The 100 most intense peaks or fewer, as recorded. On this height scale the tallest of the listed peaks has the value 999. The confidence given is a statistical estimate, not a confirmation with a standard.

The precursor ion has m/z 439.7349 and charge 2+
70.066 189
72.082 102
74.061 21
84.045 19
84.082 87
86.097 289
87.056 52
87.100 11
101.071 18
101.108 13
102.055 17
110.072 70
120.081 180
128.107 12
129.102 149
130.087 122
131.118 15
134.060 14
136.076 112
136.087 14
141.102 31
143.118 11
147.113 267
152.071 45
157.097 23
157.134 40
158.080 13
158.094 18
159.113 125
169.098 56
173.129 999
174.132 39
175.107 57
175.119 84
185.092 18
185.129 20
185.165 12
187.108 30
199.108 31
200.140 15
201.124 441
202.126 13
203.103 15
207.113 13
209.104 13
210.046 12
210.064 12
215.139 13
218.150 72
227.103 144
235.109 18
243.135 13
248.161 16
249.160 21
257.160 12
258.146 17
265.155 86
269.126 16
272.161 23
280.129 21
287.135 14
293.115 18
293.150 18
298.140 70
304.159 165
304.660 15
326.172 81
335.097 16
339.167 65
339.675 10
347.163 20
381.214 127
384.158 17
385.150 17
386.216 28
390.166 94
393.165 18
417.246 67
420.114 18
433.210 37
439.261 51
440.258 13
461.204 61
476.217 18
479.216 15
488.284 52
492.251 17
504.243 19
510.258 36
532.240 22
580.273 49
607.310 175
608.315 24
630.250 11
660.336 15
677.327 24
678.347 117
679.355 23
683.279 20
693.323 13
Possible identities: {"SLAPEYAK": "99%"}
Mods: none
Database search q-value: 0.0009
Organism: Caenorhabditis elegans
Neutral mass: 877.455 Da
Labelled peaks: [(147.113, "y1"), (218.150, "y2"), (381.214, "y3"), (510.258, "y4"), (607.310, "y5"), (304.159, "y5++"), (678.347, "y6"), (339.675, "y6++"), (201.124, "b2"), (272.161, "b3"), (129.102, "y1-H2O"), (130.087, "y1-NH3"), (200.140, "y2-H2O"), (492.251, "y4-H2O"), (660.336, "y6-H2O"), (173.129, "a2"), (141.102, "int. AP-CO"), (157.134, "int. LA-CO"), (169.098, "int. AP"), (185.129, "int. LA"), (199.108, "int. PE-CO"), (207.113, "int. YA-CO"), (227.103, "int. PE"), (235.109, "int. YA"), (280.129, "int. APE-H2O"), (293.115, "int. EY"), (298.140, "int. APE"), (390.166, "int. PEY"), (461.204, "int. APEY"), (70.066, "P immonium"), (84.045, "E-H2O immonium"), (84.082, "K-NH3 immonium"), (86.097, "L/I immonium"), (101.108, "K immonium"), (102.055, "E immonium"), (136.076, "Y immonium"), (87.100, "L/I immonium iso1"), (174.132, "a2 iso1"), (202.126, "b2 iso1"), (304.660, "y5++ iso1"), (608.315, "y5 iso1"), (679.355, "y6 iso1")]

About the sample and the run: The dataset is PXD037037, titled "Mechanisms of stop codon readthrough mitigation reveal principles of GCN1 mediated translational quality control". Species in the dataset: Caenorhabditis elegans and Homo sapiens. Peptides were generated by digestion with trypsin. The spectra come from Q Exactive HF, and fragmentation was by HCD.